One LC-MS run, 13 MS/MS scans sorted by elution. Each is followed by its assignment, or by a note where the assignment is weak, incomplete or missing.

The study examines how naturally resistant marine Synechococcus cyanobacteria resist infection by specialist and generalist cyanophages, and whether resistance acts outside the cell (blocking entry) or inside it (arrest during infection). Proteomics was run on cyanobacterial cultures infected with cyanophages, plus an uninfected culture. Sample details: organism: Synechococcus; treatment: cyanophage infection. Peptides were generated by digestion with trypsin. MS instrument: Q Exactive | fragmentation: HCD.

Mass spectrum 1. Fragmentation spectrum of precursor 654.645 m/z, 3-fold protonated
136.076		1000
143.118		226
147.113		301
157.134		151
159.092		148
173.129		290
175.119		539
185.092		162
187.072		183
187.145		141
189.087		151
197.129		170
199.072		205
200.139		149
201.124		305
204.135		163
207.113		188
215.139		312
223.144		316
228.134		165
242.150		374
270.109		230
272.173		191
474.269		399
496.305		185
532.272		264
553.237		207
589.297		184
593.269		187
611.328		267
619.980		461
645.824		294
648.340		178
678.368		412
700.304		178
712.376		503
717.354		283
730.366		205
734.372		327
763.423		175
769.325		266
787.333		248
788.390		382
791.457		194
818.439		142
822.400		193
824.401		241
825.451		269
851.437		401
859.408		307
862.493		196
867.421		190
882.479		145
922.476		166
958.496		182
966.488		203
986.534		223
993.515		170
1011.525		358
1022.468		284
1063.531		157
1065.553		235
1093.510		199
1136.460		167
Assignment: HSGGVDFSYGELTDAHIR picked at isotope +1 99%
Elemental formula: C85H125N25O29
Monoisotopic mass: 1959.9075 Da
Matched intensity: 27%
Cleavages seen: 9 of 17
Neutral mass: 1960.913 Da (M+1 peak)
Peaks accounted for:
136.076		1000 imm Y
143.118		226 unknown
147.113		301 unknown
157.134		151 unknown
159.092		148 unknown
173.129		290 unknown
175.119		539 y1
185.092		162 unknown
187.072		183 unknown
187.145		141 unknown
189.087		151 unknown
197.129		170 unknown
199.072		205 unknown
200.139		149 unknown
201.124		305 unknown
204.135		163 unknown
207.113		188 unknown
215.139		312 unknown
223.144		316 unknown
228.134		165 unknown
242.150		374 unknown
270.109		230 unknown
272.173		191 unknown
474.269		399 unknown
496.305		185 y4
532.272		264 unknown
553.237		207 b6
589.297		184 unknown
593.269		187 unknown
611.328		267 y5
619.980		461 unknown
645.824		294 unknown
648.340		178 unknown
678.368		412 unknown
700.304		178 b7
712.376		503 y6
717.354		283 unknown
730.366		205 unknown
734.372		327 unknown
763.423		175 unknown
769.325		266 b8-H2O
787.333		248 b8
788.390		382 unknown
791.457		194 unknown
818.439		142 unknown
822.400		193 unknown
824.401		241 unknown
825.451		269 y7
851.437		401 unknown
859.408		307 unknown
862.493		196 unknown
867.421		190 unknown
882.479		145 unknown
922.476		166 unknown
958.496		182 unknown
966.488		203 unknown
986.534		223 unknown
993.515		170 y9-H2O
1011.525		358 y9
1022.468		284 unknown
1063.531		157 unknown
1065.553		235 unknown
1093.510		199 unknown
1136.460		167 b11

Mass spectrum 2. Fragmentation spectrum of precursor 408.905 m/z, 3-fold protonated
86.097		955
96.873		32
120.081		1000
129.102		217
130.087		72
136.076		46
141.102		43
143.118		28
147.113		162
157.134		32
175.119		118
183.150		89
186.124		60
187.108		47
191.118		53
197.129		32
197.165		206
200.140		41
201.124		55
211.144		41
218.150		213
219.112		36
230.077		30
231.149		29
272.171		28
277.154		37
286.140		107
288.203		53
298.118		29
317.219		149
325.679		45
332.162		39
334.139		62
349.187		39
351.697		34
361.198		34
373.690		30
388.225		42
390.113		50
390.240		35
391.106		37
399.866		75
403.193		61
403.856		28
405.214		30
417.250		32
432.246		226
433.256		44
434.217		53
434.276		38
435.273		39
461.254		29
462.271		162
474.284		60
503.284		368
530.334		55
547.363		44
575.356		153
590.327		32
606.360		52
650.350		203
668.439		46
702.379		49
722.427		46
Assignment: (+57.02)-KYLLFADVAK 60% / K(+57.02)YLLFADVAK 25%
Neutral mass: 1223.693 Da
Peaks accounted for for the leading candidate:
86.097		955 imm L/I
96.873		32 unknown
120.081		1000 imm F
129.102		217 y1-H2O
130.087		72 y1-NH3
136.076		46 imm Y
141.102		43 unknown
143.118		28 unknown
147.113		162 y1
157.134		32 unknown
175.119		118 unknown
183.150		89 unknown
186.124		60 b1
187.108		47 unknown
191.118		53 int. FA-CO
197.129		32 unknown
197.165		206 unknown
200.140		41 y2-H2O
201.124		55 y2-NH3
211.144		41 unknown
218.150		213 y2
219.112		36 int. FA
230.077		30 unknown
231.149		29 unknown
272.171		28 unknown
277.154		37 int. YL
286.140		107 int. ADV
288.203		53 unknown
298.118		29 unknown
317.219		149 y3
325.679		45 y6 2+
332.162		39 b2-NH3
334.139		62 int. FAD
349.187		39 b2
351.697		34 unknown
361.198		34 unknown
373.690		30 unknown
388.225		42 b6-H2O 2+
390.113		50 unknown
390.240		35 int. YLL
391.106		37 unknown
399.866		75 unknown
403.193		61 unknown
403.856		28 unknown
405.214		30 unknown
417.250		32 unknown
432.246		226 y4
433.256		44 unknown
434.217		53 unknown
434.276		38 a3
435.273		39 unknown
461.254		29 unknown
462.271		162 b3
474.284		60 unknown
503.284		368 y5
530.334		55 unknown
547.363		44 a4
575.356		153 b4
590.327		32 unknown
606.360		52 unknown
650.350		203 y6
668.439		46 unknown
702.379		49 unknown
722.427		46 b5

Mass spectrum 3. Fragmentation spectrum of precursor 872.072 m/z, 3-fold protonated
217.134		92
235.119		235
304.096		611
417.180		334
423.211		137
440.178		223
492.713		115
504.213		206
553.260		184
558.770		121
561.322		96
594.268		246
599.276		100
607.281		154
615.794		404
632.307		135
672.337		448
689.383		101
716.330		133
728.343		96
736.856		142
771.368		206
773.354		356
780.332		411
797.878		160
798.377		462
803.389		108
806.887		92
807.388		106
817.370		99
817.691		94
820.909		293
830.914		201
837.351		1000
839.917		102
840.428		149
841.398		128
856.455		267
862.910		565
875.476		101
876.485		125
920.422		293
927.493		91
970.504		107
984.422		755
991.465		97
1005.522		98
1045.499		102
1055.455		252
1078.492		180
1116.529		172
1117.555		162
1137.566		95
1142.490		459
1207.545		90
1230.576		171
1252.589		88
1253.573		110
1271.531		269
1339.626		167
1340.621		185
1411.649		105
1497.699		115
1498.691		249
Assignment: (+57.02)-MDLSKPSTQANLESAFGGESM(+15.99)ANR 50% / MD(+57.02)LSKPSTQANLESAFGGESM(+15.99)ANR 15% / M(+57.02)DLSKPSTQANLESAFGGESM(+15.99)ANR 10%
Neutral mass: 2613.194 Da
Peaks accounted for for the leading candidate:
217.134		92 unknown
235.119		235 unknown
304.096		611 b2
417.180		334 b3
423.211		137 unknown
440.178		223 unknown
492.713		115 y9 2+
504.213		206 b4
553.260		184 unknown
558.770		121 b10 2+
561.322		96 unknown
594.268		246 y5
599.276		100 int. PSTQAN
607.281		154 b11-NH3 2+
615.794		404 b11 2+
632.307		135 b5
672.337		448 b12 2+
689.383		101 unknown
716.330		133 y7-CH4SO
728.343		96 b13-NH3 2+
736.856		142 b13 2+
771.368		206 b14-H2O 2+
773.354		356 y8-CH4SO
780.332		411 y7
797.878		160 unknown
798.377		462 b7-H2O
803.389		108 unknown
806.887		92 b15-H2O 2+
807.388		106 b15-H2O 2+ M+1
817.370		99 unknown
817.691		94 unknown
820.909		293 unknown
830.914		201 unknown
837.351		1000 y8
839.917		102 unknown
840.428		149 unknown
841.398		128 unknown
856.455		267 unknown
862.910		565 unknown
875.476		101 unknown
876.485		125 unknown
920.422		293 y9-CH4SO
927.493		91 unknown
970.504		107 unknown
984.422		755 y9
991.465		97 y10-CH4SO
1005.522		98 unknown
1045.499		102 b9
1055.455		252 y10
1078.492		180 y11-CH4SO
1116.529		172 b10
1117.555		162 unknown
1137.566		95 unknown
1142.490		459 y11
1207.545		90 unknown
1230.576		171 b11
1252.589		88 unknown
1253.573		110 unknown
1271.531		269 y12
1339.626		167 unknown
1340.621		185 unknown
1411.649		105 unknown
1497.699		115 unknown
1498.691		249 unknown

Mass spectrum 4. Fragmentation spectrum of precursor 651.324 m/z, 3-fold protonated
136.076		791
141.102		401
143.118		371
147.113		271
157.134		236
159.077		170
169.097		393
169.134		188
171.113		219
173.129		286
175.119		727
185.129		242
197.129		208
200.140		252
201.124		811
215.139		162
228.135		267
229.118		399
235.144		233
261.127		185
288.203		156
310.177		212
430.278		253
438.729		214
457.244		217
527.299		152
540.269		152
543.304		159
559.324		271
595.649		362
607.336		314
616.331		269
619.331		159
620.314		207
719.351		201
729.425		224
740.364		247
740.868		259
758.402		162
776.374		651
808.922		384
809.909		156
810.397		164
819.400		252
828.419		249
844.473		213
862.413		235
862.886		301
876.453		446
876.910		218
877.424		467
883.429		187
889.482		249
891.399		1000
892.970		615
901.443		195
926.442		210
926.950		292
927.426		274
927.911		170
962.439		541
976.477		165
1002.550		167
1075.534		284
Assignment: SKETGILM(+15.99)LADGC(+57.02)EAALR picked at isotope +1 90%
Elemental formula: C80H139N23O29S2
Monoisotopic mass: 1949.9550 Da
Matched intensity: 25%
Cleavages seen: 10 of 17
Neutral mass: 1950.950 Da (M+1 peak)
Peaks accounted for:
136.076		791 unknown
141.102		401 unknown
143.118		371 unknown
147.113		271 unknown
157.134		236 unknown
159.077		170 unknown
169.097		393 unknown
169.134		188 unknown
171.113		219 unknown
173.129		286 unknown
175.119		727 y1
185.129		242 unknown
197.129		208 unknown
200.140		252 unknown
201.124		811 unknown
215.139		162 unknown
228.135		267 unknown
229.118		399 unknown
235.144		233 unknown
261.127		185 unknown
288.203		156 y2
310.177		212 unknown
430.278		253 y4
438.729		214 b8 2+
457.244		217 unknown
527.299		152 unknown
540.269		152 unknown
543.304		159 unknown
559.324		271 y5
595.649		362 unknown
607.336		314 unknown
616.331		269 b6
619.331		159 unknown
620.314		207 unknown
719.351		201 y6
729.425		224 unknown
740.364		247 unknown
740.868		259 unknown
758.402		162 unknown
776.374		651 y7
808.922		384 unknown
809.909		156 unknown
810.397		164 unknown
819.400		252 unknown
828.419		249 unknown
844.473		213 unknown
862.413		235 unknown
862.886		301 unknown
876.453		446 b8
876.910		218 unknown
877.424		467 unknown
883.429		187 unknown
889.482		249 unknown
891.399		1000 y8
892.970		615 unknown
901.443		195 unknown
926.442		210 unknown
926.950		292 unknown
927.426		274 unknown
927.911		170 unknown
962.439		541 y9
976.477		165 unknown
1002.550		167 unknown
1075.534		284 unknown

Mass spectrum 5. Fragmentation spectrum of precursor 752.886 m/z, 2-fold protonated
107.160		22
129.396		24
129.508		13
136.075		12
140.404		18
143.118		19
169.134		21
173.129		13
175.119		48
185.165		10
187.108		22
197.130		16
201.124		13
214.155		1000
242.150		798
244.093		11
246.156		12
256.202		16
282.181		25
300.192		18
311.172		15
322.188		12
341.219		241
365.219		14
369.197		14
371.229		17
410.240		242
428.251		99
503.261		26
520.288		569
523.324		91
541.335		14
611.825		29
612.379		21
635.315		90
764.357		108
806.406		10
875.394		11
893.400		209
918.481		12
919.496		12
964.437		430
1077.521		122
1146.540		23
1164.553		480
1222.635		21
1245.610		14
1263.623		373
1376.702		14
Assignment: (+57.02)-ALVSLAEEDPTFR 80%
Neutral mass: 1503.757 Da
Peaks accounted for:
107.160		22 unknown
129.396		24 unknown
129.508		13 unknown
136.075		12 unknown
140.404		18 unknown
143.118		19 unknown
169.134		21 unknown
173.129		13 int. SL-CO
175.119		48 y1
185.165		10 unknown
187.108		22 int. VS
197.130		16 unknown
201.124		13 int. SL
214.155		1000 a2
242.150		798 b2
244.093		11 unknown
246.156		12 unknown
256.202		16 unknown
282.181		25 int. LVS-H2O
300.192		18 int. LVS
311.172		15 unknown
322.188		12 y2
341.219		241 b3
365.219		14 unknown
369.197		14 unknown
371.229		17 int. VSLA
410.240		242 b4-H2O
428.251		99 b4
503.261		26 y4-NH3
520.288		569 y4
523.324		91 b5-H2O
541.335		14 b5
611.825		29 unknown
612.379		21 unknown
635.315		90 y5
764.357		108 y6
806.406		10 unknown
875.394		11 y7-H2O
893.400		209 y7
918.481		12 unknown
919.496		12 unknown
964.437		430 y8
1077.521		122 y9
1146.540		23 y10-H2O
1164.553		480 y10
1222.635		21 unknown
1245.610		14 y11-H2O
1263.623		373 y11
1376.702		14 y12

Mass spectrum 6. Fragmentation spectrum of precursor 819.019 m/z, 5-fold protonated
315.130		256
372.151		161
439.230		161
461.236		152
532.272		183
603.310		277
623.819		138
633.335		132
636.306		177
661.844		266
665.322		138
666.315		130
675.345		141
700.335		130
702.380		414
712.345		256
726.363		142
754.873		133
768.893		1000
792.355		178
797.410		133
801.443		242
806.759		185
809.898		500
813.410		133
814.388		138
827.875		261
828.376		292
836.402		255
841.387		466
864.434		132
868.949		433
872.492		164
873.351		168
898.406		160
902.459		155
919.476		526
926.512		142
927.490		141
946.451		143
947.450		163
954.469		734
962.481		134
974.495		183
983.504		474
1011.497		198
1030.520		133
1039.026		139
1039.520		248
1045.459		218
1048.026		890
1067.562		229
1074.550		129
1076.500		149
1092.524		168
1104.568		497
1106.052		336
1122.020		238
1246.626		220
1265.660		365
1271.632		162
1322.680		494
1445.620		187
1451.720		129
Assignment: LIGATAHYVTEDLDDGPIIEQTTVPVSHRDDVDDLIR picked at isotope +2 90%
Elemental formula: C177H282N48O63
Monoisotopic mass: 4088.0338 Da
Matched intensity: 33%
Cleavages seen: 10 of 36
Neutral mass: 4090.059 Da (M+2 peak)
Peaks accounted for:
315.130		256 unknown
372.151		161 unknown
439.230		161 unknown
461.236		152 unknown
532.272		183 unknown
603.310		277 unknown
623.819		138 unknown
633.335		132 unknown
636.306		177 unknown
661.844		266 unknown
665.322		138 unknown
666.315		130 unknown
675.345		141 unknown
700.335		130 unknown
702.380		414 unknown
712.345		256 unknown
726.363		142 unknown
754.873		133 unknown
768.893		1000 y13 2+
792.355		178 unknown
797.410		133 unknown
801.443		242 unknown
806.759		185 y21 3+
809.898		500 unknown
813.410		133 unknown
814.388		138 unknown
827.875		261 unknown
828.376		292 unknown
836.402		255 b16 2+
841.387		466 unknown
864.434		132 unknown
868.949		433 y15 2+
872.492		164 unknown
873.351		168 unknown
898.406		160 unknown
902.459		155 y24 3+
919.476		526 y16 2+
926.512		142 b9
927.490		141 unknown
946.451		143 unknown
947.450		163 unknown
954.469		734 unknown
962.481		134 unknown
974.495		183 y17-H2O 2+
983.504		474 y17 2+
1011.497		198 unknown
1030.520		133 unknown
1039.026		139 y18-H2O 2+
1039.520		248 y18-NH3 2+
1045.459		218 unknown
1048.026		890 y18 2+
1067.562		229 unknown
1074.550		129 unknown
1076.500		149 unknown
1092.524		168 unknown
1104.568		497 y19 2+
1106.052		336 unknown
1122.020		238 unknown
1246.626		220 unknown
1265.660		365 unknown
1271.632		162 b12
1322.680		494 unknown
1445.620		187 unknown
1451.720		129 unknown

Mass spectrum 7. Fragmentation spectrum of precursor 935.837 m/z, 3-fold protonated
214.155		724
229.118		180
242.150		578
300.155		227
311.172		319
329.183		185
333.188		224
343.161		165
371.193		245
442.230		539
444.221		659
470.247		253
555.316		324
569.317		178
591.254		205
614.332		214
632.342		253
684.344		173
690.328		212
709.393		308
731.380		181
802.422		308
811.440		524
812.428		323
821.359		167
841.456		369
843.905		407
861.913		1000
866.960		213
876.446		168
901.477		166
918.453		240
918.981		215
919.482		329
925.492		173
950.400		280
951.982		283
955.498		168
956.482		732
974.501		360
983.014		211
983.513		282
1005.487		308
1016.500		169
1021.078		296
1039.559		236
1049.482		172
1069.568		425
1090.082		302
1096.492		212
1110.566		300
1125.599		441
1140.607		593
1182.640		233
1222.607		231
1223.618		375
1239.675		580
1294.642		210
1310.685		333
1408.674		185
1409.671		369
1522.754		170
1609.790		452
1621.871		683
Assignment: AAVEAIATLQSQPTLSINALQDVHGTR picked at isotope +1 99%
Elemental formula: C120H202N36O41
Monoisotopic mass: 2803.4828 Da
Matched intensity: 44%
Cleavages seen: 16 of 26
Neutral mass: 2804.489 Da (M+1 peak)
Peaks accounted for:
214.155		724 a3
229.118		180 unknown
242.150		578 b3
300.155		227 int. AVE
311.172		319 int. LQS-H2O
329.183		185 int. LQS
333.188		224 y3
343.161		165 int. QDV
371.193		245 b4
442.230		539 b5
444.221		659 unknown
470.247		253 y4
555.316		324 b6
569.317		178 y5
591.254		205 unknown
614.332		214 unknown
632.342		253 unknown
684.344		173 y6
690.328		212 unknown
709.393		308 b8-H2O
731.380		181 unknown
802.422		308 unknown
811.440		524 y15 2+
812.428		323 unknown
821.359		167 unknown
841.456		369 unknown
843.905		407 unknown
861.913		1000 unknown
866.960		213 y16-NH3 2+
876.446		168 unknown
901.477		166 unknown
918.453		240 unknown
918.981		215 y17 2+
919.482		329 y17 2+ M+1
925.492		173 y8
950.400		280 unknown
951.982		283 unknown
955.498		168 unknown
956.482		732 unknown
974.501		360 y18-NH3 2+
983.014		211 y18 2+
983.513		282 y18 2+ M+1
1005.487		308 unknown
1016.500		169 unknown
1021.078		296 unknown
1039.559		236 y19 2+
1049.482		172 unknown
1069.568		425 unknown
1090.082		302 y20 2+
1096.492		212 unknown
1110.566		300 y10
1125.599		441 y21 2+
1140.607		593 unknown
1182.640		233 unknown
1222.607		231 unknown
1223.618		375 unknown
1239.675		580 unknown
1294.642		210 unknown
1310.685		333 y12
1408.674		185 unknown
1409.671		369 unknown
1522.754		170 unknown
1609.790		452 unknown
1621.871		683 y15

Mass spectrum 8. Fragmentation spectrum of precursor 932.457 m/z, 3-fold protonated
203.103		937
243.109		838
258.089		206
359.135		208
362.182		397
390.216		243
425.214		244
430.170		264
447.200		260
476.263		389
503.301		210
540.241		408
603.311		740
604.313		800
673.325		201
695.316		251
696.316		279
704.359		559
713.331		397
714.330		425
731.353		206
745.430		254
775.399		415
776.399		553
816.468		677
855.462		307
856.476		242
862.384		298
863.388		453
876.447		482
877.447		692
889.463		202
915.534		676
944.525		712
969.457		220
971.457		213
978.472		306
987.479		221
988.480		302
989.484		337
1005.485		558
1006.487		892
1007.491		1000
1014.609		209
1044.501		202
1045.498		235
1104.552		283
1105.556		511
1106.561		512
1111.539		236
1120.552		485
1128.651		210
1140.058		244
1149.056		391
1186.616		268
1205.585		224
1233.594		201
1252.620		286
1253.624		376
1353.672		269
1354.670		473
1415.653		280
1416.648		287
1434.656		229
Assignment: LDIKN(+0.98)STEYDQSAEDAVVAELISQR 60% / LDIKNSTEYDQ(+0.98)SAEDAVVAELISQR 25%
Neutral mass: 2794.349 Da
Peaks accounted for for the leading candidate:
203.103		937 unknown
243.109		838 unknown
258.089		206 unknown
359.135		208 unknown
362.182		397 unknown
390.216		243 y3
425.214		244 unknown
430.170		264 unknown
447.200		260 unknown
476.263		389 unknown
503.301		210 y4
540.241		408 unknown
603.311		740 unknown
604.313		800 unknown
673.325		201 unknown
695.316		251 unknown
696.316		279 unknown
704.359		559 unknown
713.331		397 unknown
714.330		425 unknown
731.353		206 unknown
745.430		254 y6
775.399		415 unknown
776.399		553 unknown
816.468		677 y7
855.462		307 unknown
856.476		242 unknown
862.384		298 unknown
863.388		453 unknown
876.447		482 unknown
877.447		692 unknown
889.463		202 unknown
915.534		676 y8
944.525		712 unknown
969.457		220 unknown
971.457		213 unknown
978.472		306 unknown
987.479		221 unknown
988.480		302 unknown
989.484		337 unknown
1005.485		558 unknown
1006.487		892 unknown
1007.491		1000 unknown
1014.609		209 y9
1044.501		202 unknown
1045.498		235 unknown
1104.552		283 unknown
1105.556		511 unknown
1106.561		512 unknown
1111.539		236 unknown
1120.552		485 unknown
1128.651		210 unknown
1140.058		244 unknown
1149.056		391 unknown
1186.616		268 unknown
1205.585		224 unknown
1233.594		201 unknown
1252.620		286 unknown
1253.624		376 unknown
1353.672		269 unknown
1354.670		473 unknown
1415.653		280 unknown
1416.648		287 unknown
1434.656		229 unknown

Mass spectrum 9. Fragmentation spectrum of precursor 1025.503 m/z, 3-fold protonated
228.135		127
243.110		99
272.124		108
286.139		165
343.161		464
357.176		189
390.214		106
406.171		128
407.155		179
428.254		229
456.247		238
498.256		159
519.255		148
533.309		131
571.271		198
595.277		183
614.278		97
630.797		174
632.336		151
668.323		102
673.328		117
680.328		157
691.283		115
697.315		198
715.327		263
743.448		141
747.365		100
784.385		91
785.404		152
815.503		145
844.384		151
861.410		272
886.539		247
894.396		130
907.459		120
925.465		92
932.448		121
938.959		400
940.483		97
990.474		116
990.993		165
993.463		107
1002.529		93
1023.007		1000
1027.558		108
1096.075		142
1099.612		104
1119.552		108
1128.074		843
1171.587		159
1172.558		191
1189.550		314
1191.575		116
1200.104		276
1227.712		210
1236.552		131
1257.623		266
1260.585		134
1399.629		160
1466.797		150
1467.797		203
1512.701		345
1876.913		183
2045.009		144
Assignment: none found
Neutral mass: 3073.487 Da

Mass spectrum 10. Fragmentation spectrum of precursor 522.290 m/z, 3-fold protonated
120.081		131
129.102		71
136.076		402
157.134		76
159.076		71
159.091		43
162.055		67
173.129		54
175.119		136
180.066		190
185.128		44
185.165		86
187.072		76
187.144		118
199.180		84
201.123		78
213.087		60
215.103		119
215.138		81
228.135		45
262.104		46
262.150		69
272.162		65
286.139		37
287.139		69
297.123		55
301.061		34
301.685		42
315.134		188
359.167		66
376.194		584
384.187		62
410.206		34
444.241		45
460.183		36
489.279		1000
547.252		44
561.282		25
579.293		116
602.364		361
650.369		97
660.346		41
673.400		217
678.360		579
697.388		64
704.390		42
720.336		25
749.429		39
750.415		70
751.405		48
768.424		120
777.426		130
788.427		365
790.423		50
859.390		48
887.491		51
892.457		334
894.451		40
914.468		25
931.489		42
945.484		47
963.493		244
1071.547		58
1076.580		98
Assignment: unidentified
Neutral mass: 1563.848 Da

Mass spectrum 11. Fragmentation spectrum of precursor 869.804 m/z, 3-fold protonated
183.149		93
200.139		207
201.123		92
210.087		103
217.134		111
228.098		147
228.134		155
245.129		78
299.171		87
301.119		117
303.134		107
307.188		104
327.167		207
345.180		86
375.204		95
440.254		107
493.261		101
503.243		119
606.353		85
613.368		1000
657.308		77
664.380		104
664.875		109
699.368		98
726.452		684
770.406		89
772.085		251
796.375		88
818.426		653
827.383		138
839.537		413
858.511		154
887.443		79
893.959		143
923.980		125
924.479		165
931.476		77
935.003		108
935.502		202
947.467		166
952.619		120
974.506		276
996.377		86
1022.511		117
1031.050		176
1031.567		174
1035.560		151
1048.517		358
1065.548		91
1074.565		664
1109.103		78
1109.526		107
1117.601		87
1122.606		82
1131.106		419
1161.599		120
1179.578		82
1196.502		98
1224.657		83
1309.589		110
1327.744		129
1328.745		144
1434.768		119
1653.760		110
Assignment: GTSVLSLTYRDTDEDLILPVLER picked at isotope +2 90%
Elemental formula: C114H189N29O40
Monoisotopic mass: 2604.3647 Da
Matched intensity: 45%
Cleavages seen: 9 of 22
Neutral mass: 2606.390 Da (M+2 peak)
Peaks accounted for:
183.149		93 unknown
200.139		207 unknown
201.123		92 int. LS
210.087		103 unknown
217.134		111 unknown
228.098		147 b3-H2O
228.134		155 unknown
245.129		78 unknown
299.171		87 unknown
301.119		117 unknown
303.134		107 unknown
307.188		104 y5 2+
327.167		207 b4-H2O
345.180		86 b4
375.204		95 unknown
440.254		107 b5-H2O
493.261		101 unknown
503.243		119 unknown
606.353		85 unknown
613.368		1000 y5
657.308		77 unknown
664.380		104 unknown
664.875		109 unknown
699.368		98 unknown
726.452		684 y6
770.406		89 unknown
772.085		251 unknown
796.375		88 unknown
818.426		653 unknown
827.383		138 b15 2+
839.537		413 y7
858.511		154 unknown
887.443		79 unknown
893.959		143 unknown
923.980		125 y15 2+
924.479		165 y15 2+ M+1
931.476		77 unknown
935.003		108 unknown
935.502		202 unknown
947.467		166 unknown
952.619		120 y8
974.506		276 y16 2+
996.377		86 unknown
1022.511		117 unknown
1031.050		176 y17 2+
1031.567		174 unknown
1035.560		151 unknown
1048.517		358 unknown
1065.548		91 unknown
1074.565		664 y18 2+
1109.103		78 unknown
1109.526		107 unknown
1117.601		87 unknown
1122.606		82 unknown
1131.106		419 y19 2+
1161.599		120 unknown
1179.578		82 unknown
1196.502		98 unknown
1224.657		83 unknown
1309.589		110 unknown
1327.744		129 unknown
1328.745		144 unknown
1434.768		119 unknown
1653.760		110 b15

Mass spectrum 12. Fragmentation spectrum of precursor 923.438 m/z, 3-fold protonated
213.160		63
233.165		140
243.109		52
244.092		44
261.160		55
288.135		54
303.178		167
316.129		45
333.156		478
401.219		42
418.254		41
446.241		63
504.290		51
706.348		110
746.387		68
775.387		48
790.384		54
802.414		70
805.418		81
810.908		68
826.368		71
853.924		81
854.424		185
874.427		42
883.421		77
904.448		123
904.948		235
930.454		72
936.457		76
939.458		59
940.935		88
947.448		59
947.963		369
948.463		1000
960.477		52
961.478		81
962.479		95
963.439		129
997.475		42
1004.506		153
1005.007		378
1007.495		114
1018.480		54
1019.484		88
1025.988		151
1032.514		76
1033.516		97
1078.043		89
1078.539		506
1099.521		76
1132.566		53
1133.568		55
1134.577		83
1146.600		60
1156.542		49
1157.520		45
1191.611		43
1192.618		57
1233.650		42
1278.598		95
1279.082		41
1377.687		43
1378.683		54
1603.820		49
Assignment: VLDQ(+0.98)NFGLDWGLMTTIHSYTGDQR 55% / VLDQN(+0.98)FGLDWGLMTTIHSYTGDQR 25% / VLDQNFGLDWGLMTTIHSYTGDQR picked at isotope +1 10%
Neutral mass: 2767.292 Da
Peaks accounted for for the leading candidate:
213.160		63 b2
233.165		140 unknown
243.109		52 unknown
244.092		44 unknown
261.160		55 unknown
288.135		54 unknown
303.178		167 y2
316.129		45 unknown
333.156		478 unknown
401.219		42 unknown
418.254		41 unknown
446.241		63 unknown
504.290		51 unknown
706.348		110 unknown
746.387		68 unknown
775.387		48 unknown
790.384		54 y14 2+
802.414		70 unknown
805.418		81 unknown
810.908		68 unknown
826.368		71 y7
853.924		81 unknown
854.424		185 unknown
874.427		42 unknown
883.421		77 y15 2+
904.448		123 unknown
904.948		235 unknown
930.454		72 unknown
936.457		76 unknown
939.458		59 unknown
940.935		88 y16 2+
947.448		59 unknown
947.963		369 unknown
948.463		1000 unknown
960.477		52 unknown
961.478		81 unknown
962.479		95 unknown
963.439		129 unknown
997.475		42 y17 2+
1004.506		153 unknown
1005.007		378 unknown
1007.495		114 unknown
1018.480		54 unknown
1019.484		88 unknown
1025.988		151 y18 2+
1032.514		76 unknown
1033.516		97 unknown
1078.043		89 unknown
1078.539		506 unknown
1099.521		76 y19 2+
1132.566		53 unknown
1133.568		55 unknown
1134.577		83 unknown
1146.600		60 unknown
1156.542		49 y20 2+
1157.520		45 unknown
1191.611		43 unknown
1192.618		57 unknown
1233.650		42 unknown
1278.598		95 y11
1279.082		41 unknown
1377.687		43 unknown
1378.683		54 unknown
1603.820		49 unknown

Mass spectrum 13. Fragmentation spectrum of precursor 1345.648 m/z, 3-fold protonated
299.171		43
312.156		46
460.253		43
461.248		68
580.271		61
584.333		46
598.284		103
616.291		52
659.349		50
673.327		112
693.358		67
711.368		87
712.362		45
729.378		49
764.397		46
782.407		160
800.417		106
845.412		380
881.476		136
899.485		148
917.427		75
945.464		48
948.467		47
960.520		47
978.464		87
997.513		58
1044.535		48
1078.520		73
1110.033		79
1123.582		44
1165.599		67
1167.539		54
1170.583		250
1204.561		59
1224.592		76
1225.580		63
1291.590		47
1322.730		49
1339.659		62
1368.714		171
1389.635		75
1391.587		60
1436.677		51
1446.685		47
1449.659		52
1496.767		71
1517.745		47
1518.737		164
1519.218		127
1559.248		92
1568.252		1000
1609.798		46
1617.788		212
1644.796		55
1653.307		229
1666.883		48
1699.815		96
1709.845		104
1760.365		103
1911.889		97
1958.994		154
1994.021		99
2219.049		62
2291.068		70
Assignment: ESLGQTLAVPFLSLEDDGLHPDHISASPFDGEGTPTQR picked at isotope +1 90%
Elemental formula: C176H269N47O62
Monoisotopic mass: 4032.9341 Da
Matched intensity: 60%
Cleavages seen: 15 of 37
Neutral mass: 4033.922 Da (M+1 peak)
Peaks accounted for:
299.171		43 int. LGQ
312.156		46 b3-H2O
460.253		43 unknown
461.248		68 unknown
580.271		61 unknown
584.333		46 unknown
598.284		103 b6-H2O
616.291		52 b6
659.349		50 y6
673.327		112 unknown
693.358		67 unknown
711.368		87 b7-H2O
712.362		45 b7-NH3
729.378		49 b7
764.397		46 unknown
782.407		160 b8-H2O
800.417		106 b8
845.412		380 y8
881.476		136 b9-H2O
899.485		148 b9
917.427		75 unknown
945.464		48 unknown
948.467		47 unknown
960.520		47 unknown
978.464		87 unknown
997.513		58 unknown
1044.535		48 unknown
1078.520		73 unknown
1110.033		79 y21 2+
1123.582		44 unknown
1165.599		67 unknown
1167.539		54 y22 2+
1170.583		250 unknown
1204.561		59 y11
1224.592		76 unknown
1225.580		63 unknown
1291.590		47 y12
1322.730		49 unknown
1339.659		62 precursor-NH3 3+
1368.714		171 unknown
1389.635		75 y26 2+
1391.587		60 unknown
1436.677		51 unknown
1446.685		47 unknown
1449.659		52 y14
1496.767		71 unknown
1517.745		47 unknown
1518.737		164 unknown
1519.218		127 unknown
1559.248		92 y29-H2O 2+
1568.252		1000 y29 2+
1609.798		46 unknown
1617.788		212 y30 2+
1644.796		55 y31-NH3 2+
1653.307		229 y31 2+
1666.883		48 unknown
1699.815		96 y16
1709.845		104 y32 2+
1760.365		103 y33 2+
1911.889		97 y18
1958.994		154 unknown
1994.021		99 unknown
2219.049		62 y21
2291.068		70 unknown